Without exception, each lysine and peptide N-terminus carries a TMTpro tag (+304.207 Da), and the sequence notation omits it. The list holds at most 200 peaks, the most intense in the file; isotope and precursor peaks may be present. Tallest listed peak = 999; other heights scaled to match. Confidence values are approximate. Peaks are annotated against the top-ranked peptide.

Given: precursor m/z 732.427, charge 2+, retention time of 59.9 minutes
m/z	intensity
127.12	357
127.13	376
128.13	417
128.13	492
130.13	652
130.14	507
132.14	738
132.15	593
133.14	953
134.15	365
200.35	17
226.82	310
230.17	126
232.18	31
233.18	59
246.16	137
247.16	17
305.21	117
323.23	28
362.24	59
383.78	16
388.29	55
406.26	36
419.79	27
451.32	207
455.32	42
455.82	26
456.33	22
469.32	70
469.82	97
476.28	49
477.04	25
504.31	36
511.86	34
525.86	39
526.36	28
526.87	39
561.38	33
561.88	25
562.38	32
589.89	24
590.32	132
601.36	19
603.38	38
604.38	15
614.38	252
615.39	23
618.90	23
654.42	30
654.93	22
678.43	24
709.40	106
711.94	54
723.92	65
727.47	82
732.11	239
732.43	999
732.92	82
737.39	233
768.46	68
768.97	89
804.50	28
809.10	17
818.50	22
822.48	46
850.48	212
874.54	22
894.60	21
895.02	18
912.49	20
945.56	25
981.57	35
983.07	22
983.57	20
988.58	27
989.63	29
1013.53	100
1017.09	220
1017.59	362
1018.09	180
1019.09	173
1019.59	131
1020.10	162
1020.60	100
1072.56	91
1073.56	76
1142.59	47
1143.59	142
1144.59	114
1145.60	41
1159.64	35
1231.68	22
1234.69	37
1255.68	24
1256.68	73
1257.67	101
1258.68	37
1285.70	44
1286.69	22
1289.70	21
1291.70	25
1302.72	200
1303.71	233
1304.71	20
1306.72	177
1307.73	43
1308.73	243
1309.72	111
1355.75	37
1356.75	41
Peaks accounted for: y1 +K (451.32), y2 +Y (614.38), y3 +I (727.47), y4 +F (874.54), y5 +N (988.58), b1 +G (362.24), b2 +N (476.28), b3 +N (590.32), b4 +F (737.39), b5 +I (850.48), b6 +Y (1013.53), a4 (709.40), a5 (822.48), parent-NH3^2+ (723.92), parent^2+ (732.43), tag ion (305.21), reporter (127.12), reporter (127.13), reporter (128.13), reporter (128.13), reporter (130.13), reporter (130.14), reporter (132.14), reporter (132.15), reporter (133.14), reporter (134.15), y2 iso1 (615.39)
Proposed sequence: GNNFIYK
Estimated confidence: very high, 99%
Alternatives: nothing close
Modifications: only the fixed ones
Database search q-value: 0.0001
Protein: Uncharacterized protein (Bd3697, Q6MH60)
Position in protein: 260-266
Neutral mass: 1462.839 Da
Stretches of unproven order: none

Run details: Sample from Bdellovibrio bacteriovorus HD100. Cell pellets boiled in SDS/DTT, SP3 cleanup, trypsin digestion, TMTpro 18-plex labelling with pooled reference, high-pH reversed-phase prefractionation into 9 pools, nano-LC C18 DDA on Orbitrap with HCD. Sample conditions: strain: HD100 and K-12 MG1655; material: cell pellet; genotype: wild type; medium: Ca/HEPES buffer. The enzyme used for digestion was trypsin. Instrument used: Orbitrap Fusion Lumos.